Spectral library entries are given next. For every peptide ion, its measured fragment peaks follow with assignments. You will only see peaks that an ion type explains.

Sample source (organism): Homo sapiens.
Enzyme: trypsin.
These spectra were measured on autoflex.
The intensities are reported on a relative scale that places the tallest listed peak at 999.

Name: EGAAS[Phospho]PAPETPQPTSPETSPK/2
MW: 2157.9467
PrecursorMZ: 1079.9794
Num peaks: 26
226.153 63 y2-H2O
331.198 103 y3
398.169 140 b5-H3PO4
432.242 81 y4
495.214 129 b6-H3PO4
511.249 124 int(PQPTS)
544.270 74 y5-NH3
553.258 166 int(PETPQ)
566.255 999 b7-H3PO4
575.789 90 y11-H2O++
658.344 373 y6
664.232 114 b7
727.368 55 y7-H2O
739.357 61 y14-H2O++
745.368 228 y7
748.365 217 y14++
832.408 264 y16++
866.911 55 y17-H3PO4++
893.387 60 b10-H3PO4
915.907 64 y17++
943.473 283 y9
986.932 71 y19++
1030.982 290 prec-H3PO4++
1168.568 150 y11
1269.630 89 y12
1495.704 65 y14
Match probability: 99%